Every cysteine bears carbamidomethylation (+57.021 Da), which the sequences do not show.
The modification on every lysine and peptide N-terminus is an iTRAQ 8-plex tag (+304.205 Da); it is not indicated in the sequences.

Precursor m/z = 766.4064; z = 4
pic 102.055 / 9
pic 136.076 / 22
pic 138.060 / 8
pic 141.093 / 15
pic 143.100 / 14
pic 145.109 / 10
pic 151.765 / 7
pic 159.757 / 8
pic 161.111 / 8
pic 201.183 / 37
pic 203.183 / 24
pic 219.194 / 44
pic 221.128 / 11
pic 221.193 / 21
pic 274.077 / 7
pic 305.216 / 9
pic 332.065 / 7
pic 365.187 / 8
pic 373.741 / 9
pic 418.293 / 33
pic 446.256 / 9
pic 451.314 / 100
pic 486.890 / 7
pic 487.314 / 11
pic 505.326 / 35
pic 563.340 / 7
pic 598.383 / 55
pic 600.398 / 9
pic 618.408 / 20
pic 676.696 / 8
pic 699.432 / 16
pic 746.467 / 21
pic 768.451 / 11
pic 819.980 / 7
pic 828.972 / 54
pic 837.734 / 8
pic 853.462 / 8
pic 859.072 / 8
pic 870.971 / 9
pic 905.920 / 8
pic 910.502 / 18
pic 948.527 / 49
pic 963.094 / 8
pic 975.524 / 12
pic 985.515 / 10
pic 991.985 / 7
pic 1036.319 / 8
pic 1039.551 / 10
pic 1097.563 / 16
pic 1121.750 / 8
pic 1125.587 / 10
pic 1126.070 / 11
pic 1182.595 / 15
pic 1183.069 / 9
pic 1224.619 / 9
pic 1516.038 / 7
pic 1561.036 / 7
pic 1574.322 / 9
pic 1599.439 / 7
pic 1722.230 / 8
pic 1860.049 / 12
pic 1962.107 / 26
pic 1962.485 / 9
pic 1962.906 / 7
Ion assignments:
451.314 y1
598.383 y2
828.972 b9++
948.527 b6
505.326 b2
418.293 b1
136.076 immonium Y
746.467 b4
618.408 b3
910.502 b10++
699.432 y3
1182.595 b15++
1126.070 b14++ 13C
487.314 b2-H2O
1125.587 b14++
1039.551 b12++
985.515 y6
600.398 b3-H2O
1224.619 b8
305.216 cleaved tag
102.055 immonium E
819.980 b9-H2O++
Best match: LSLQSDFEKYEEDGNTFK, probability 99%
Modified residues: only the fixed ones; Calculated monoisotopic mass: 3061.6012 Da; Intensity explained: 53%; Backbone bonds with an ion: 13 of 17; Neutral mass: 3061.596 Da

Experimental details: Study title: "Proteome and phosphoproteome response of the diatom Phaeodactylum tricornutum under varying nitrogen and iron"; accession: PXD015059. The sample originates from Phaeodactylum tricornutum. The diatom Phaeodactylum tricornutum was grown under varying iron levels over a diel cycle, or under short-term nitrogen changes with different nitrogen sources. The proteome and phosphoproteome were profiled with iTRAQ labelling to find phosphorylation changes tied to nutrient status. Sample details: material: cells; fraction: fraction 3. The measurements were made on LTQ Orbitrap Velos.